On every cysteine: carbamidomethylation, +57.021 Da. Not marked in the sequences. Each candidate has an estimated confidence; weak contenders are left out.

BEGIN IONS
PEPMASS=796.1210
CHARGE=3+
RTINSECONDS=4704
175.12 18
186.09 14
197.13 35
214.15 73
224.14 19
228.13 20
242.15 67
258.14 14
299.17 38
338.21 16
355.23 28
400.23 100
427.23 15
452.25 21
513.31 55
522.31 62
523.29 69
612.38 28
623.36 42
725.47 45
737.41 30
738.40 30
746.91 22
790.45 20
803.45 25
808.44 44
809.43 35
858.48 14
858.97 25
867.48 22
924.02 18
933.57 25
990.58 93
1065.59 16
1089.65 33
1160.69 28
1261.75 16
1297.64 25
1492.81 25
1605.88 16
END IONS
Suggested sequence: QLIN(+0.98)ALQINNTAVGHALVLPAGR picked at isotope +2 (45%); or QLINALQINN(+0.98)TAVGHALVLPAGR picked at isotope +2 (15%); or QLINALQIN(+0.98)NTAVGHALVLPAGR picked at isotope +2 (15%); or QLINALQ(+0.98)INNTAVGHALVLPAGR picked at isotope +2 (5%)
Measured neutral mass: 2385.341 Da (M+2 peak)
Matched peaks (first sequence): 175.12 -> y1+ | 214.15 -> a2+ | 224.14 -> b2-H2O+ | 228.13 -> internal-IN | 242.15 -> b2+ | 338.21 -> b3-NH3+ | 355.23 -> b3+ | 400.23 -> y4+ | 452.25 -> b4-H2O+ | 513.31 -> y5+ | 523.29 -> b5-H2O+ | 612.38 -> y6+ | 725.47 -> y7+ | 933.57 -> y9+ | 990.58 -> y10+ | 1089.65 -> y11+ | 1160.69 -> y12+ | 1261.75 -> y13+

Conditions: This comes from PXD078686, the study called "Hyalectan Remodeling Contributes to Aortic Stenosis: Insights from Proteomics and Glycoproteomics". The sample comes from Homo sapiens. Sample details: material: aortic valve leaflet; extract: 4 M guanidine hydrochloride extract (core matrisome), deglycosylated. Peptides were generated by digestion with trypsin. Data were collected with HCD fragmentation on Q Exactive HF.